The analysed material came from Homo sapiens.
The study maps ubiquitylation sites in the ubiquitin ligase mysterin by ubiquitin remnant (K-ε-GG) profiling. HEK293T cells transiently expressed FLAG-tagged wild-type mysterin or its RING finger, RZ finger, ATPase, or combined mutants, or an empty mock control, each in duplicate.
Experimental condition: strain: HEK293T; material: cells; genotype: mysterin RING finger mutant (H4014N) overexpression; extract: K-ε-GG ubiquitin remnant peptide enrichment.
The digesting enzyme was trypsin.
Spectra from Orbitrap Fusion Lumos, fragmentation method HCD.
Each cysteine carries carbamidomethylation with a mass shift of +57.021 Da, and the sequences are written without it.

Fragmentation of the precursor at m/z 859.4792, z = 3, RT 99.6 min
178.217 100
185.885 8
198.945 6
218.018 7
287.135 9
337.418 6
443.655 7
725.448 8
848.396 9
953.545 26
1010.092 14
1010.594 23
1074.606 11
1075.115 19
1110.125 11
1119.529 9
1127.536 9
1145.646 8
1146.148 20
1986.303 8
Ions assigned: 953.545 y16 2+; 1010.092 y17 2+ +L; 1074.606 y18 2+ +E; 1110.125 y19 2+ +A; 1145.646 y20 2+ +A; 287.135 b3 +TGQ; 1010.594 y17 2+ 13C; 1075.115 y18 2+ 13C; 1146.148 y20 2+ 13C
Plausible peptides:
1. TGQAAELGGLLK(gg)YVRPFLNSISK [55%]
Observed mass: 2575.416 Da